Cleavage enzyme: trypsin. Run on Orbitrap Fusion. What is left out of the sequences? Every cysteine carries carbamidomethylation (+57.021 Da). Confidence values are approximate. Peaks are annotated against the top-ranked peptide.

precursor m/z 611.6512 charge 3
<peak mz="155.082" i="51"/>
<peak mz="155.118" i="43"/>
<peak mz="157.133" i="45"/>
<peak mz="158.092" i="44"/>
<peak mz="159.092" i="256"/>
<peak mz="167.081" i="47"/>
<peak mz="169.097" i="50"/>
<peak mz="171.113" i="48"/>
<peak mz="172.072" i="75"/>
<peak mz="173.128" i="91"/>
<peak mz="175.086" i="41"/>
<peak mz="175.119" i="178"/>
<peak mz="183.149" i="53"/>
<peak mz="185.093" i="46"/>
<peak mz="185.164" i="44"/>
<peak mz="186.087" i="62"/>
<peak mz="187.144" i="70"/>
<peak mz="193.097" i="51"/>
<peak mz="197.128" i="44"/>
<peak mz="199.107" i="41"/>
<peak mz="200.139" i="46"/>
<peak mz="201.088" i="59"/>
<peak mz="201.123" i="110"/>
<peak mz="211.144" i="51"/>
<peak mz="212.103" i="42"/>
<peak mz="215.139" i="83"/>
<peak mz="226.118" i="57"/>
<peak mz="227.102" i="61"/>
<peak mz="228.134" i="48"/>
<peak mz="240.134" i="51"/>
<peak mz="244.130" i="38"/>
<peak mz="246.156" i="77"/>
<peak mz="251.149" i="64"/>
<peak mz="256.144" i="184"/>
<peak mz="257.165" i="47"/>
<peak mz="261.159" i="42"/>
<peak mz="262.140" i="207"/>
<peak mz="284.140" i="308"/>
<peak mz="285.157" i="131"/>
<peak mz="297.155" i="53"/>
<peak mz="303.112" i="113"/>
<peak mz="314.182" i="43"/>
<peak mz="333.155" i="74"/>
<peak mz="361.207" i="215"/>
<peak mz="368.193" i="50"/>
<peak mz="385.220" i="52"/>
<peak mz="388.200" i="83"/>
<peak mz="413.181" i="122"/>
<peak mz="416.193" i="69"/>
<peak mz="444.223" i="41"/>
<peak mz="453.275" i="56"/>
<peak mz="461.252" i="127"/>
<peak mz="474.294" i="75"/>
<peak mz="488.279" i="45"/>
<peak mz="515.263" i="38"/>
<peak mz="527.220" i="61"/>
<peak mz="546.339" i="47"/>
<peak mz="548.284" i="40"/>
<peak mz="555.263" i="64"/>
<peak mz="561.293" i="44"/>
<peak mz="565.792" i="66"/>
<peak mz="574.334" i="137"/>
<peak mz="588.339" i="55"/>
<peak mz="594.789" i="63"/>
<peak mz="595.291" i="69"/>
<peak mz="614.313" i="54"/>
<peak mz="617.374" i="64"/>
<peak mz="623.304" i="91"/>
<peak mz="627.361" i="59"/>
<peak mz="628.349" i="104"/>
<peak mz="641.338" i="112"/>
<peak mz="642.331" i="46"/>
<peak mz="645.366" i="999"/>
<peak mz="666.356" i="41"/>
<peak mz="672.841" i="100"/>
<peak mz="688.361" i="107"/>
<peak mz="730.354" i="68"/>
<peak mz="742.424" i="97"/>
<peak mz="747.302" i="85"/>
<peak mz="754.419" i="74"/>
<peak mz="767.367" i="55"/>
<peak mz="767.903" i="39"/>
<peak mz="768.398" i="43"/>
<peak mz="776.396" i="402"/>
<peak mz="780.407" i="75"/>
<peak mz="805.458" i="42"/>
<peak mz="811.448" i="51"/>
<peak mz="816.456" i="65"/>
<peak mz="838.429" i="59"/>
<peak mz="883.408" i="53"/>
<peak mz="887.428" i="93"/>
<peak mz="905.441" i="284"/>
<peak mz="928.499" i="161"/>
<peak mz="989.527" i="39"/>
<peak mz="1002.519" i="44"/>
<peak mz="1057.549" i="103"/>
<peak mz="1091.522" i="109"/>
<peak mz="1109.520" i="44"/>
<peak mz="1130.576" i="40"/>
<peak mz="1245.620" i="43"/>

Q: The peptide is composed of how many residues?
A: Its length is 16 residues.

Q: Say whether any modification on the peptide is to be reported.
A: No, none to report.

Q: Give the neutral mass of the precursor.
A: Result 1831.932 Da; calc: (m/z − 1.00728) × 3.

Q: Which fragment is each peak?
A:
262.14 → y2 +DK
361.21 → y3 +V
474.29 → y4 +I
588.34 → y5 +N
776.40 → y7 +MG
905.44 → y8 +E
1091.52 → y9 +W
314.18 → b3 +KGQ
461.25 → b4 +F
574.33 → b5 +L
645.37 → b6 +A
742.42 → b7 +P
928.50 → b8 +W
1057.55 → b9 +E
594.79 → b10 2+ +M
1245.62 → b11 +G
623.30 → b11 2+
244.13 → y2-H2O
887.43 → y8-H2O
169.10 → b2-NH3
297.16 → b3-NH3
444.22 → b4-NH3
627.36 → b6-H2O
628.35 → b6-NH3
614.31 → b11-H2O 2+
546.34 → a5
617.37 → a6
158.09 → int. GQ-CO
172.07 → int. GN
186.09 → int. GQ
200.14 → int. NI-CO
228.13 → int. NI
256.14 → int. PW-CO
261.16 → int. FL
284.14 → int. PW
285.16 → int. GNI
303.11 → int. MGN
333.16 → int. GQF
413.18 → int. PWE
416.19 → int. MGNI
159.09 → imm. W
595.29 → b10 2+ isotope

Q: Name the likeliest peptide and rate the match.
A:
* KGQFLAPWEMGNIVDK - confident

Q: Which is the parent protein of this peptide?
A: 2-dehydro-3-deoxyphosphooctonate aldolase (kdsA, Q5LUV5, Ruegeria pomeroyi), residues 137 to 152.

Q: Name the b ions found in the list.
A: b3, b4, b5, b6, b7, b8, b9, b10 and b11.

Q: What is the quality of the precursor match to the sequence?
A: Error +1.5 ppm vs. calculated m/z 611.6503.

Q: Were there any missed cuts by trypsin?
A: 1 missed, following K1.